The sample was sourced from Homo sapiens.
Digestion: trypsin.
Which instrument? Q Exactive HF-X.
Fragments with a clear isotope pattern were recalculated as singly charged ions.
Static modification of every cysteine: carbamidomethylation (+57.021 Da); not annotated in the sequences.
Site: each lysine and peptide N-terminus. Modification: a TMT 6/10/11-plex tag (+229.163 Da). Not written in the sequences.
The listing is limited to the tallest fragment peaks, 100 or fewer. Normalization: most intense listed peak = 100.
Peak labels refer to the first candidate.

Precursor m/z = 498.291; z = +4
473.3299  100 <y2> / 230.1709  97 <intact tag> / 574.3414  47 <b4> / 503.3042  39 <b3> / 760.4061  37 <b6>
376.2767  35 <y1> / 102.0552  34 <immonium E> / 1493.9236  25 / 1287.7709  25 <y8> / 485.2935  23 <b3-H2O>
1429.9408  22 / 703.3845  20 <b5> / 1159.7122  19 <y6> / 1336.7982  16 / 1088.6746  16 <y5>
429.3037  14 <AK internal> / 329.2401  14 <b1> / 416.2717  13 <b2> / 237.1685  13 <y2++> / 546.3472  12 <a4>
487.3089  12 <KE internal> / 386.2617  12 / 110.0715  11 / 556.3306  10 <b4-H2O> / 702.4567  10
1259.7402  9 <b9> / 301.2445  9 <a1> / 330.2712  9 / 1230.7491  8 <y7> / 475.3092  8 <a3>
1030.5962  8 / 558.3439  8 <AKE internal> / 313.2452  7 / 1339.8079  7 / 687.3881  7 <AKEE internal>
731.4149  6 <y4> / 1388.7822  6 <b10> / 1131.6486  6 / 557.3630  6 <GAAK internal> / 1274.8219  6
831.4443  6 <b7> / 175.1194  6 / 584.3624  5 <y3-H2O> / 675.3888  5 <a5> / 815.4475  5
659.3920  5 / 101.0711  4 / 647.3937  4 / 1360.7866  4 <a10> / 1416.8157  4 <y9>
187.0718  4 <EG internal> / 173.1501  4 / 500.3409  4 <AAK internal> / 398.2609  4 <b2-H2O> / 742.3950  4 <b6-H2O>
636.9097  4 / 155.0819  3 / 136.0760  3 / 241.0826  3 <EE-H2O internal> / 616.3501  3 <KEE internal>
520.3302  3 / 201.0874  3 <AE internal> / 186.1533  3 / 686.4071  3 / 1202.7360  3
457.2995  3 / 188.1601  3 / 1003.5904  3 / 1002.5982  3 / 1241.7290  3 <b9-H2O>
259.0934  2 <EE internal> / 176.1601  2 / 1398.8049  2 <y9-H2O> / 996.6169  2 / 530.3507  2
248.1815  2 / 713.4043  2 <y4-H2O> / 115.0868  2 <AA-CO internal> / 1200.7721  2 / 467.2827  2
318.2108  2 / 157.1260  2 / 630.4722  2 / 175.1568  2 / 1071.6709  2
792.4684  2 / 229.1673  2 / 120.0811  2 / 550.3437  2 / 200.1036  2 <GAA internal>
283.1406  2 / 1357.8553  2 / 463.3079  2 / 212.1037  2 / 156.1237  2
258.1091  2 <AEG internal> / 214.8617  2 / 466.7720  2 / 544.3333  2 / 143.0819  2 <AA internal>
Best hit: VSSAEGAAKEEPK
Match confidence: 0.99
Matched intensity: 75%
Bonds covered: 12 of 12
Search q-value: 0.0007
Source protein: Non-histone chromosomal protein HMG-14 (HMGN1, P05114)
Position in protein: 6-18
Measured neutral mass: 1989.135 Da
Residues the ladder does not order: none